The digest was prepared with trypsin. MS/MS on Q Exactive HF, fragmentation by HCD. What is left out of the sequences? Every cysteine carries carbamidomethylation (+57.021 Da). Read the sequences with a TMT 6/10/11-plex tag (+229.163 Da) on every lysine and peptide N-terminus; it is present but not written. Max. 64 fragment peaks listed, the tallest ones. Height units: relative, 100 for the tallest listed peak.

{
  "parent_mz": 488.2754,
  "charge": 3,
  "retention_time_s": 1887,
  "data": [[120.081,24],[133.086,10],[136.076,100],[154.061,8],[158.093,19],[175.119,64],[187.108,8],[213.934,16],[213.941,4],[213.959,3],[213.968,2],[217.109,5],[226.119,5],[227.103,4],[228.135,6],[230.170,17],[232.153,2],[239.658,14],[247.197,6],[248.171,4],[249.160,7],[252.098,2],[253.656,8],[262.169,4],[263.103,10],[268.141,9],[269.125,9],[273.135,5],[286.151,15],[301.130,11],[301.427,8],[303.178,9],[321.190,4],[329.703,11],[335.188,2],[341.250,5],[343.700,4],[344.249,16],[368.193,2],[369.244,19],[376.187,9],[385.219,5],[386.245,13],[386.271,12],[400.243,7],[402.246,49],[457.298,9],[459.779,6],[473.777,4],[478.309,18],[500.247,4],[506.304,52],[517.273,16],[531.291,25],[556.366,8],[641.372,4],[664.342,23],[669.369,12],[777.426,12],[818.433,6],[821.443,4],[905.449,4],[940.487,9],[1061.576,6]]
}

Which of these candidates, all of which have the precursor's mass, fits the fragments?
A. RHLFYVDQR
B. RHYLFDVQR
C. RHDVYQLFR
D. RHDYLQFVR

Final answer: B, RHYLFDVQR.

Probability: 99%
Fragment ions:
* 175.119 = y1
* 303.178 = y2
* 402.246 = y3
* 517.273 = y4
* 664.342 = y5
* 777.426 = y6
* 940.487 = y7
* 386.271 = b1
* 262.169 = b2(2+)
* 343.700 = b3(2+)
* 400.243 = b4(2+)
* 473.777 = b5(2+)
* 1061.576 = b6
* 531.291 = b6(2+)
* 158.093 = y1-NH3
* 286.151 = y2-NH3
* 385.219 = y3-NH3
* 500.247 = y4-NH3
* 506.304 = b2-NH3
* 253.656 = b2-NH3(2+)
* 669.369 = b3-NH3
* 335.188 = b3-NH3(2+)
* 228.135 = internal VQ
* 263.103 = internal FD
* 273.135 = internal HY-CO
* 301.130 = internal HY
* 376.187 = internal LFD
* 120.081 = F immonium
* 136.076 = Y immonium
* 230.170 = tag ion